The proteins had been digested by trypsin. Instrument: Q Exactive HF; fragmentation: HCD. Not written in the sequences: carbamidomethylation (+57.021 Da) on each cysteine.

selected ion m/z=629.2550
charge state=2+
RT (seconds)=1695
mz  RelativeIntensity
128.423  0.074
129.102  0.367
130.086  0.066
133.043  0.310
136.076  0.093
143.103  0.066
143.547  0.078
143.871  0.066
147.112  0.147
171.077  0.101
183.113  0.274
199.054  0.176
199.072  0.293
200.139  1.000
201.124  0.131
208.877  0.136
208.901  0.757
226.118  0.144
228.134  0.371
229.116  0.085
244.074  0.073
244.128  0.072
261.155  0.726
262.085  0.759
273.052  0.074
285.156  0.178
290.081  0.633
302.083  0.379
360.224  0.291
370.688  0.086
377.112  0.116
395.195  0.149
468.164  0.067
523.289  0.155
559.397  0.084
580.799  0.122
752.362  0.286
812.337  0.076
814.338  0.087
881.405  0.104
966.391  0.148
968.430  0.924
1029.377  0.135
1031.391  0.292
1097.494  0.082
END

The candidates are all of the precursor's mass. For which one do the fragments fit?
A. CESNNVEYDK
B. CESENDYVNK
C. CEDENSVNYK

B, that is, CESENDYVNK. Matching the b and y ions to the spectrum gives 6 for A, 10 for B and 5 for C.

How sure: high, 99%
Interpreted peaks:
147.112  y1
261.155  y2
360.224  y3
523.289  y4
752.362  y6
881.405  y7
968.430  y8
1097.494  y9
290.081  b2
377.112  b3
129.102  y1-H2O
130.086  y1-NH3
244.128  y2-NH3
133.043  a1
262.085  a2
136.076  Imm-Y